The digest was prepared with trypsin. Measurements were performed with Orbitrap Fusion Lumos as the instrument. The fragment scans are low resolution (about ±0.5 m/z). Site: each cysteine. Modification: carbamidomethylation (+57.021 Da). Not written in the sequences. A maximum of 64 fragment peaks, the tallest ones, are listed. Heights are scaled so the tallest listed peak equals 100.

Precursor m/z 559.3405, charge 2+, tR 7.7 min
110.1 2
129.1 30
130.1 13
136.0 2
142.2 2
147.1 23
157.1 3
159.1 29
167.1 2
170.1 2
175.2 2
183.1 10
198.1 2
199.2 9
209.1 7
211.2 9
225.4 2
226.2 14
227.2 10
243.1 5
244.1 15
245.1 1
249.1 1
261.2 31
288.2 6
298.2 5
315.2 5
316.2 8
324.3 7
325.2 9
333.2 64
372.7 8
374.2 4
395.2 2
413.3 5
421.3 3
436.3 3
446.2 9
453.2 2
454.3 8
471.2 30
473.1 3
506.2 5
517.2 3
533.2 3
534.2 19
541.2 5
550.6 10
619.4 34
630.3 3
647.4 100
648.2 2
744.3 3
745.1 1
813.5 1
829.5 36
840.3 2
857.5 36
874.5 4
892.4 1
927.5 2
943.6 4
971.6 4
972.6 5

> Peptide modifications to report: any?
None to report.

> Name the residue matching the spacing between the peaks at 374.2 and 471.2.
The two peaks differ by 97.0; this matches proline (P), residue mass 97.1.

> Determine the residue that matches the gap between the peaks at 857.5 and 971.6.
For a gap of 114.1, the match is asparagine (N), with residue mass 114.0.

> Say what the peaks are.
647.4 b5, 857.5 b7, 829.5 a7, 619.4 a5, 261.2 y2, 129.1 a1, 471.2 y4, 147.1 y1, 534.2 b4, 244.1 y2-NH3, 550.6 precursor-H2O++, 372.7 b6++, 454.3 y4-NH3, 243.1 y2-H2O, 506.2 a4, 971.6 b8, 374.2 y3, 630.3 b5-NH3, 744.3 b6, 517.2 b4-NH3, 421.3 b3, 648.2 b5 M+1, 136.0 imm Y, 745.1 b6 M+1

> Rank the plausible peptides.
RYTIIPLNK
Confidence in the match: near certain, 99%
Also possible: none found

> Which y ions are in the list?
y1, y2, y3 and y4.

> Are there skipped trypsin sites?
1 in total, after R1.